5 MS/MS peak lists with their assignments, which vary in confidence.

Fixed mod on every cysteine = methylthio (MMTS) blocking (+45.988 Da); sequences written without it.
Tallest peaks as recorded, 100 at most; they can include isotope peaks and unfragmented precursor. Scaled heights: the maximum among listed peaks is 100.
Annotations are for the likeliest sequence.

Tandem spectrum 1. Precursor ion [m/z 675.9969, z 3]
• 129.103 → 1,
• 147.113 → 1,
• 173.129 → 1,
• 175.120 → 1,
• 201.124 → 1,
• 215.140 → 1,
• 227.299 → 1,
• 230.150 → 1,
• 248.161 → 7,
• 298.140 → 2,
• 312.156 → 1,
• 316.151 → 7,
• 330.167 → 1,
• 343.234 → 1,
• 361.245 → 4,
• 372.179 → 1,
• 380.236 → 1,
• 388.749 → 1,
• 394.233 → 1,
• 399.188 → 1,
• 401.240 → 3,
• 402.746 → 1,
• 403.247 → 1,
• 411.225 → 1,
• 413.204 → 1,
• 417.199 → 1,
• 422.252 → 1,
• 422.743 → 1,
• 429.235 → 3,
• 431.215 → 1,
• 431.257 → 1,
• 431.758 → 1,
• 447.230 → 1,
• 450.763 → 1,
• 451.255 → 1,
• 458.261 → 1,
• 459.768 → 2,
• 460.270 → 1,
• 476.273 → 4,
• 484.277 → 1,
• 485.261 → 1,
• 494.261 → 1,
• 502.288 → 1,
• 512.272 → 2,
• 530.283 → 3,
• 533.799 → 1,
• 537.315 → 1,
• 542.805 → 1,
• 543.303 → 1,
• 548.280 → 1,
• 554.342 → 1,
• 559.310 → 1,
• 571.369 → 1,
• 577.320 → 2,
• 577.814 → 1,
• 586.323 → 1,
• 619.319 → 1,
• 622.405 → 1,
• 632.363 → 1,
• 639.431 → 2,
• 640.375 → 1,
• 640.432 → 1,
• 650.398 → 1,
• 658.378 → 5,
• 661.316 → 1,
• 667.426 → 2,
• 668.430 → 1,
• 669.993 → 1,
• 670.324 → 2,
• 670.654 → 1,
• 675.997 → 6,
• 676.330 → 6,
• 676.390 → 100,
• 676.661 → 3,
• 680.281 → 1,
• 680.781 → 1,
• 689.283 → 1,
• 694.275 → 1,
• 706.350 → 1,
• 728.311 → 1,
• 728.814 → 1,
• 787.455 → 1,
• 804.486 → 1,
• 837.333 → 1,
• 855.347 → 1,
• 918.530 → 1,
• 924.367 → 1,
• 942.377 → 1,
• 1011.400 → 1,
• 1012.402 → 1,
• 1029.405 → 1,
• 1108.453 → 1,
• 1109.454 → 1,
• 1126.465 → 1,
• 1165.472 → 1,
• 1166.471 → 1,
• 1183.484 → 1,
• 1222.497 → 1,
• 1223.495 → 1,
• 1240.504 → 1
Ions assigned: 175.120 y1 +R, 447.230 y4 +GTN, 548.280 y5 +T, 619.319 y6 +A, 706.350 y7 +S, 855.347 y8 +C, 942.377 y9 +S, 1011.400 y10 +S[Dehydrated], 1108.453 y11 +P, 1165.472 y12 +G, 1222.497 y13 +G, 680.281 y14 2+ +H, 554.342 b5, 667.426 b6 +L, 804.486 b7 +H, 402.746 b7 2+, 431.257 b8 2+ +G, 918.530 b9 +G, 459.768 b9 2+, 542.805 b11 2+ +PS[Dehydrated], 586.323 b12 2+ +S, 837.333 y8-H2O, 924.367 y9-H2O, 728.311 y15-NH3 2+, 537.315 b5-NH3, 650.398 b6-NH3, 787.455 b7-NH3, 394.233 b7-NH3 2+, 422.252 b8-H2O 2+, 422.743 b8-NH3 2+, 450.763 b9-H2O 2+, 451.255 b9-NH3 2+, 533.799 b11-H2O 2+, 577.320 b12-H2O 2+, 577.814 b12-NH3 2+, 639.431 a6, 669.993 p-H2O 3+, 670.324 p-NH3 3+, 675.997 p 3+, 403.247 b7 2+ M+1, 431.758 b8 2+ M+1, 460.270 b9 2+ M+1, 543.303 b11 2+ M+1, 640.432 a6 M+1, 668.430 b6 M+1, 670.654 p-NH3 3+ M+1, 676.330 p 3+ M+1, 676.661 p 3+ M+2, 680.781 y14 2+ M+1, 728.814 y15-NH3 2+ M+1, 1012.402 y10 M+1, 1109.454 y11 M+1, 1166.471 y12 M+1, 1223.495 y13 M+1
Suggested sequence: RVLGQLHGGPS[Dehydrated]SCSATGTNR (prob. 75%); RVLGQLHGGPSS[Dehydrated]CSATGTNR (prob. 10%)
Precursor neutral mass: 2024.969 Da

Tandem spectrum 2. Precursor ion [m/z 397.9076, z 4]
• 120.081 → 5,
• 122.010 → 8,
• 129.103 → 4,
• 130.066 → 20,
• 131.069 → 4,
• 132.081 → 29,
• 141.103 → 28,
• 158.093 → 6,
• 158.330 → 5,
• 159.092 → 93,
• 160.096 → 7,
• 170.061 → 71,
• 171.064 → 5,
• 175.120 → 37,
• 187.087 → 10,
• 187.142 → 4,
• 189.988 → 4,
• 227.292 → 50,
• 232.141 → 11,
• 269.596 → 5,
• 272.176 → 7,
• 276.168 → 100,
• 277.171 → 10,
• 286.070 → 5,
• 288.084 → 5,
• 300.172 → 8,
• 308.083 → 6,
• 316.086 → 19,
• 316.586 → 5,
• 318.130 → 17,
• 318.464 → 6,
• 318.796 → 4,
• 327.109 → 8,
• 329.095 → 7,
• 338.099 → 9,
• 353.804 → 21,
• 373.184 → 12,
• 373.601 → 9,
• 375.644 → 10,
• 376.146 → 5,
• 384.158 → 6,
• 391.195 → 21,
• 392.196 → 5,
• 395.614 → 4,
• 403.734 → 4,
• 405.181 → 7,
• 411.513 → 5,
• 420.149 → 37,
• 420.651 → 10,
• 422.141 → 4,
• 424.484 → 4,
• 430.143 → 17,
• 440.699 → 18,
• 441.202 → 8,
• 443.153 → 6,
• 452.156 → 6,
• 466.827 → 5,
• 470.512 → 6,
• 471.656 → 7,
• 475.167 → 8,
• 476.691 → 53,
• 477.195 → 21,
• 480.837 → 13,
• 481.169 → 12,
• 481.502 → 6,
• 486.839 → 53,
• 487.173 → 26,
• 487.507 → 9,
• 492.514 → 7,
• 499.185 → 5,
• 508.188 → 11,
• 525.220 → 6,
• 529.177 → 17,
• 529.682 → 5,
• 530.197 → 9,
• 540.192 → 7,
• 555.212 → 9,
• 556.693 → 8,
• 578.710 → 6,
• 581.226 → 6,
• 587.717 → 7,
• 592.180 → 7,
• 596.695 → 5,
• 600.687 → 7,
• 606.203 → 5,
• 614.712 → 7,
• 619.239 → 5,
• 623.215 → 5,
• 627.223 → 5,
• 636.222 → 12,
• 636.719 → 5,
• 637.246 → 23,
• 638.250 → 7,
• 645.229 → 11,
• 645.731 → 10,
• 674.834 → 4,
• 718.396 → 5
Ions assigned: 175.120 y1 +R, 276.168 y2 +T, 391.195 y3 +D, 540.192 y4 +C, 637.246 y5 +P, 395.614 y6 2+ +D[Cation:Ca], 452.156 y7 2+ +I, 530.197 y9 2+ +GV, 587.717 y10 2+ +D, 645.229 y11 2+ +D, 300.172 b2 +LW, 158.093 y1-NH3, 373.184 y3-H2O, 619.239 y5-H2O, 443.153 y7-H2O 2+, 578.710 y10-H2O 2+, 636.222 y11-H2O 2+, 272.176 a2, 288.084 internal-DDG, 159.092 Imm-W, 160.096 Imm-W M+1, 277.171 y2 M+1, 392.196 y3 M+1, 636.719 y11-H2O 2+ M+1, 638.250 y5 M+1, 645.731 y11 2+ M+1
Suggested sequence: LWDDGVIDPCDTR + a calcium ion in place of two protons (+37.947 Da) (site open) (prob. 90%)
Precursor neutral mass: 1587.601 Da

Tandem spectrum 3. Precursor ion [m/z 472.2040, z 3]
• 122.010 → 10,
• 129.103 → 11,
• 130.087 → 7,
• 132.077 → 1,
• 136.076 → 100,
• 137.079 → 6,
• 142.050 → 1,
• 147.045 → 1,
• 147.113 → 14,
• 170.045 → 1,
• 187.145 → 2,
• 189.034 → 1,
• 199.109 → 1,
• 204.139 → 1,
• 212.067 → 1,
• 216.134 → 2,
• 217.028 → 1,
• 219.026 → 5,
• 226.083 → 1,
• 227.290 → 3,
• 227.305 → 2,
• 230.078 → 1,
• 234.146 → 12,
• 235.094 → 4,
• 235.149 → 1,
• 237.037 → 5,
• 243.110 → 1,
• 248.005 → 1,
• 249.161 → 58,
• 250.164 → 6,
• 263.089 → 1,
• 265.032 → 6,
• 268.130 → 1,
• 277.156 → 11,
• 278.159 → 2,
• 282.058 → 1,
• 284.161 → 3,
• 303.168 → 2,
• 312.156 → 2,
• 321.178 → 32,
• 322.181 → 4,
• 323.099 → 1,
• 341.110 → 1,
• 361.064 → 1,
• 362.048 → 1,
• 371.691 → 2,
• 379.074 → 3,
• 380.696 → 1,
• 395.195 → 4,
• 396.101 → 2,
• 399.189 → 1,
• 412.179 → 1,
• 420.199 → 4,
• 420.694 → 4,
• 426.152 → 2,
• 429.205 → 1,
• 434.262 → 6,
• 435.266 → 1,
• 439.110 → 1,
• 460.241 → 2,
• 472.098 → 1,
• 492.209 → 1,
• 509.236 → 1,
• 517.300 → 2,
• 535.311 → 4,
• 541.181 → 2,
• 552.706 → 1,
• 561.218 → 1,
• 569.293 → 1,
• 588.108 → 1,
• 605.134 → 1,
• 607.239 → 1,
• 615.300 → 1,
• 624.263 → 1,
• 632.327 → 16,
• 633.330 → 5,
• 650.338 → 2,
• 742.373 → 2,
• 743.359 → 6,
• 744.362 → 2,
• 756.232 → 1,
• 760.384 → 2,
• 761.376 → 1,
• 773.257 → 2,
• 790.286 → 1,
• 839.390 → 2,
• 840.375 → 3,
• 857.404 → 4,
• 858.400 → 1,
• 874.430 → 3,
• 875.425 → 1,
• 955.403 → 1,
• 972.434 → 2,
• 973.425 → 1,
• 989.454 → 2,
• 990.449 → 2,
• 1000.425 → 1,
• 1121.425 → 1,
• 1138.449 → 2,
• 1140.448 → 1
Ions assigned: nothing assigned
Suggested sequence: unassigned
Precursor neutral mass: 1413.590 Da

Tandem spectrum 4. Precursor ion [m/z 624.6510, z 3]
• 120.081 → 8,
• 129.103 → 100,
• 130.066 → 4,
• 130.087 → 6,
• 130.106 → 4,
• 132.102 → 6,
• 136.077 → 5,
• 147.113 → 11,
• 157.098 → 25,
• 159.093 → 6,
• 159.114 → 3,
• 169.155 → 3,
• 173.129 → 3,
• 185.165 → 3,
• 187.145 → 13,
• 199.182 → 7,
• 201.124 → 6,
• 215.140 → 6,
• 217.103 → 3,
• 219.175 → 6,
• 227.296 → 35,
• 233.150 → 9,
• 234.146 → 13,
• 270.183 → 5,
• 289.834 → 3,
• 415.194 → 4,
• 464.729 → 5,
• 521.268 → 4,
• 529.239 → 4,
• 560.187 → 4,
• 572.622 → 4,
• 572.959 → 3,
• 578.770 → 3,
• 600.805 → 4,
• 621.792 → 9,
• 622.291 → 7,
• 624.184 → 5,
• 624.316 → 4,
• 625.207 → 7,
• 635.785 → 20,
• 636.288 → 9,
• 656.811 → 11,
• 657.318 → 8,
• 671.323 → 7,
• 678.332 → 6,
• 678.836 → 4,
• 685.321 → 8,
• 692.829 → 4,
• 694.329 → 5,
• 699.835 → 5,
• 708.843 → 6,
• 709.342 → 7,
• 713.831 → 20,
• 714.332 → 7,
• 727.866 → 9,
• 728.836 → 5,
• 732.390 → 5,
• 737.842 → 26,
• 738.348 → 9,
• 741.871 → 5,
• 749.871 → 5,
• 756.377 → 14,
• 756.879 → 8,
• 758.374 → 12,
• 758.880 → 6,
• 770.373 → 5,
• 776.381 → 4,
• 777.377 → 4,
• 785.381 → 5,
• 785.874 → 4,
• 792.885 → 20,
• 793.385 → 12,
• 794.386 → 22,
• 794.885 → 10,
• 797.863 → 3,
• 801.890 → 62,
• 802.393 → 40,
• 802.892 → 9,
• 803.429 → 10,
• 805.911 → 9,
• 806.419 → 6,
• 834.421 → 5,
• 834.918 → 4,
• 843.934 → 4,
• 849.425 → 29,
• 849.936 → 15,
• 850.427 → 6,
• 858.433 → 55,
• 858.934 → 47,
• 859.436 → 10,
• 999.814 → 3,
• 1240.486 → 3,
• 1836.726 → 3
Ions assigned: 147.113 y1 +K, 234.146 y2 +S, 732.390 y7, 803.429 y8 +A, 708.843 y13 2+, 758.374 y14 2+ +V, 801.890 y15 2+ +S, 858.433 y16 2+ +L, 572.622 y16 3+, 157.098 b2 +GV, 270.183 b3 +L, 130.087 y1-NH3, 215.140 y4-NH3 2+, 656.811 y12-NH3 2+, 699.835 y13-H2O 2+, 792.885 y15-H2O 2+, 849.425 y16-H2O 2+, 129.103 a2, 173.129 internal-LS-CO, 201.124 internal-LS, 120.081 Imm-F, 130.106 a2 M+1, 572.959 y16 3+ M+1, 657.318 y12-NH3 2+ M+1, 709.342 y13 2+ M+1, 758.880 y14 2+ M+1, 793.385 y15-H2O 2+ M+1, 802.393 y15 2+ M+1, 802.892 y15 2+ M+2, 858.934 y16 2+ M+1, 859.436 y16 2+ M+2
Suggested sequence: GVLSVSEFVLAGDNLVSK, carrying a calcium ion in place of two protons (+37.947 Da) at an undetermined site (prob. 40%)
Precursor neutral mass: 1870.931 Da

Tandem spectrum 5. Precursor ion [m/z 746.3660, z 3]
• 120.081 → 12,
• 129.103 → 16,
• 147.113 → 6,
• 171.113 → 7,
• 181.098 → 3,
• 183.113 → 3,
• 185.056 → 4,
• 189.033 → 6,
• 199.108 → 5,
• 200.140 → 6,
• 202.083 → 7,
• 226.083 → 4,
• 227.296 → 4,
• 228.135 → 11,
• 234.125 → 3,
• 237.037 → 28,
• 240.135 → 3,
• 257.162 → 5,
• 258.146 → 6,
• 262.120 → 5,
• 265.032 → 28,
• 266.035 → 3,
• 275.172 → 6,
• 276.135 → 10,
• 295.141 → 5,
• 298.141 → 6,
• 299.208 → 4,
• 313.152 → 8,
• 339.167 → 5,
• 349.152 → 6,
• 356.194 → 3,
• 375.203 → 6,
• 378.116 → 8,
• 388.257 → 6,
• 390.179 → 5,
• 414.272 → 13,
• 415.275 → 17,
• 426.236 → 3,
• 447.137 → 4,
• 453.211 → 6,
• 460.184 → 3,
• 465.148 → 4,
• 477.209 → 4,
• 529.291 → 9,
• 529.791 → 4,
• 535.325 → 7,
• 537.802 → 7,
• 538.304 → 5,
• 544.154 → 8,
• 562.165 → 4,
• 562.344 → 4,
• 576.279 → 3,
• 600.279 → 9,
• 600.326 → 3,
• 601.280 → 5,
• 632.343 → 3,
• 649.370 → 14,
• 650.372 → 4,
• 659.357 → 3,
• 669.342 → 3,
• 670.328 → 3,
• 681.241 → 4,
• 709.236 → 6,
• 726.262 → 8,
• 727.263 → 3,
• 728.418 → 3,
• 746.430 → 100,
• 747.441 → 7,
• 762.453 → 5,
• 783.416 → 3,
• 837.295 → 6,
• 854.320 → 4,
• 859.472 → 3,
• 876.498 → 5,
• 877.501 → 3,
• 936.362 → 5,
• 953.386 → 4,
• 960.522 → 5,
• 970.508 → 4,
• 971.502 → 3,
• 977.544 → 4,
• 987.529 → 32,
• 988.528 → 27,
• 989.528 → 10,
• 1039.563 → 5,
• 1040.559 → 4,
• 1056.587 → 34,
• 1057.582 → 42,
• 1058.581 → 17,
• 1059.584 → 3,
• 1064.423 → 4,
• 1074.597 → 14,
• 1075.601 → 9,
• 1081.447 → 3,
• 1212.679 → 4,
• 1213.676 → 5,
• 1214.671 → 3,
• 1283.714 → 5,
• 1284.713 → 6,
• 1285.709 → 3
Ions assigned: nothing assigned
Suggested sequence: unknown
Precursor neutral mass: 2236.076 Da

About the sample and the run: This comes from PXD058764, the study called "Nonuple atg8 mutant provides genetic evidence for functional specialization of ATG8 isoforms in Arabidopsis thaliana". The sample is from Arabidopsis thaliana. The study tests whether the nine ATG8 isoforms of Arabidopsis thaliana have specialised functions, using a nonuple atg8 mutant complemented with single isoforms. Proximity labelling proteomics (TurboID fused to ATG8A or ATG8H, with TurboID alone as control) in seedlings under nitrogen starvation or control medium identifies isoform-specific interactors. The peptides come from proteins digested with trypsin. Precursors were fragmented using HCD; instrument: Orbitrap Exploris 480.